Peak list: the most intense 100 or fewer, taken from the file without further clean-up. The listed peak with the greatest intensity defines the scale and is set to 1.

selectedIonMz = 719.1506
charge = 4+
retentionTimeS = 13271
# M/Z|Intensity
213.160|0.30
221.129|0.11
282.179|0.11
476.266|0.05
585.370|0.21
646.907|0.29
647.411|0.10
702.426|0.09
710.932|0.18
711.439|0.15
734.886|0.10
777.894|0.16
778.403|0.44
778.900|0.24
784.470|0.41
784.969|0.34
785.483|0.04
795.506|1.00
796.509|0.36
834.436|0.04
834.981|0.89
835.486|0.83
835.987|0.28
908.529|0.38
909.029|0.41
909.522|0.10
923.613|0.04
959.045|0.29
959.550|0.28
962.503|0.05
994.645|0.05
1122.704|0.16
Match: VLSVTEAEQTFTFQGIQAKPLPSLLR
P(correct): 90%
Modifications: none
Chemical formula: C131H213N33O39
Monoisotopic mass: 2872.5698 Da
Mass error: +1.2 ppm
Bonds covered: 12 of 25
Taxon: Pseudomonas putida
Order not fixed by the main ion series: V1-L2, S3-Q9, G15-I16, P20-L21, P22-R26
Peak assignments:
mz,ion
585.370,y5
795.506,y7
923.613,y8
994.645,y9
1122.704,y10
646.907,y12²⁺
710.932,y13²⁺
784.470,y14²⁺
834.981,y15²⁺
908.529,y16²⁺
959.045,y17²⁺
213.160,b2
702.426,y13-NH3²⁺
282.179,b3-H2O
647.411,y12²⁺ iso1
711.439,y13²⁺ iso1
784.969,y14²⁺ iso1
796.509,y7 iso1
835.486,y15²⁺ iso1
835.987,y15²⁺ iso2
909.029,y16²⁺ iso1
959.550,y17²⁺ iso1

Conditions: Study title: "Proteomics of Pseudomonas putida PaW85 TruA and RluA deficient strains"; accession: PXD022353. Biological source: Pseudomonas putida KT2440. Conditions of this sample: strain: PaW85 (KT2440 isogenic); material: whole cells; genotype: rluA deletion; medium: M9 glucose + casamino acids; time: mid-log phase. The protein sample was treated with trypsin for digestion. Instrument used: LTQ Orbitrap XL.